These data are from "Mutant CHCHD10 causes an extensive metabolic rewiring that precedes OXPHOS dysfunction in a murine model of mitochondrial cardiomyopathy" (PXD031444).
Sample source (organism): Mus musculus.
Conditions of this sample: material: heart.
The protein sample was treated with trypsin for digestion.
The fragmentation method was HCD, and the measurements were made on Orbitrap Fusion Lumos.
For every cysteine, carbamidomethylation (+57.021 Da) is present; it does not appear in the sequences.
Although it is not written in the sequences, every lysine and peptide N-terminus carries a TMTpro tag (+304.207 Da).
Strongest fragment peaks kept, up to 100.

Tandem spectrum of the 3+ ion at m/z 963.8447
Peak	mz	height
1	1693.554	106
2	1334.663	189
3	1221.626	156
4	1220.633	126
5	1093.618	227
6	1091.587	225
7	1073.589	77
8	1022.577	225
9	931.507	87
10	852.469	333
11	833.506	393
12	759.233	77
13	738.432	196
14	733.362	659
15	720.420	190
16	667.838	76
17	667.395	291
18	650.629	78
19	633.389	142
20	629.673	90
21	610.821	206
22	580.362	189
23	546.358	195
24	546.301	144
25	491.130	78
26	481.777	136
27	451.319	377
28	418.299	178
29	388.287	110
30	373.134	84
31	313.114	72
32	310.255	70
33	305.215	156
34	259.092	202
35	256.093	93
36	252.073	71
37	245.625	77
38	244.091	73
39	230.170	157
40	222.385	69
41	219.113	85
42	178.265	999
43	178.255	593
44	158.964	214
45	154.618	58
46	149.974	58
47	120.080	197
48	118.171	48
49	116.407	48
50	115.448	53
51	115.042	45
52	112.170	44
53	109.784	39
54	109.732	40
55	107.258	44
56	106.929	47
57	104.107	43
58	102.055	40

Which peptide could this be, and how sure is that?
IQSSLEEENMFAIAGINASEK [firm]

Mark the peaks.
451.319 -> y1, 580.362 -> y2, 667.395 -> y3, 738.432 -> y4, 852.469 -> y5, 1022.577 -> y7, 1093.618 -> y8, 418.299 -> b1, 546.358 -> b2, 633.389 -> b3, 720.420 -> b4, 833.506 -> b5, 1091.587 -> b7, 1220.633 -> b8, 1334.663 -> b9, 1073.589 -> b7-H2O, 373.134 -> internal EEN, 102.055 -> imm. E, 120.080 -> imm. F, 305.215 -> intact tag, 1221.626 -> b8 isotope

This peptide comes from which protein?
Nuclear pore complex protein Nup107 (Nup107, Q8BH74), residues 231 to 251.

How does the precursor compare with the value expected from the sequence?
The deviation from the calculated m/z of 963.8435 is +1.2 ppm.